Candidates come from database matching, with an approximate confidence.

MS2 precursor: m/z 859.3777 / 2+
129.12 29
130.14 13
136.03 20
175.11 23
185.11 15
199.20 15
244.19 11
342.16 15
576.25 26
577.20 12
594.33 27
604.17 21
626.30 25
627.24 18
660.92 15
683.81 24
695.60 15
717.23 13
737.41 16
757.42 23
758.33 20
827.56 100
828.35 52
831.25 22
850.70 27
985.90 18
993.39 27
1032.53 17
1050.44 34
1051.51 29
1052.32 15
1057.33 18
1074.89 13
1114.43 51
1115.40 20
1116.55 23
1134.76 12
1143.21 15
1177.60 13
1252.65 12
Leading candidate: GFFDHGSFM(+15.99)EIMQR
Confidence in the match: low, 60%
Other contenders: GFFDHGSFMEIM(+15.99)QR (low, 40%)
Too few site-determining ions to place the modification firmly.
Protein match: acetyl-CoA carboxylase (LOC108715603, A0A1L8HZX3); Protein positions: 2032-2045; Species: Xenopus laevis
Marked peaks under the best match: y1 = 175.11; a5 = 576.25; b5 = 604.17; y10^2 = 626.30; y11^2 = 683.81; y12^2 = 757.42; y8 = 1057.33; y9 = 1114.43; y9 iso1 = 1115.40

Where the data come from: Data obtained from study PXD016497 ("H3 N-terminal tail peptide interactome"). Taxonomy: Xenopus laevis. Conditions of this sample: material: egg extract; extract: biotinylated H3.3 N-terminal tail peptide pull-down, streptavidin beads. Digestion of the proteins employed trypsin. The mass spectrometer used was Orbitrap Fusion, with HCD as the fragmentation method. The fragment scans are low resolution (about ±0.5 m/z).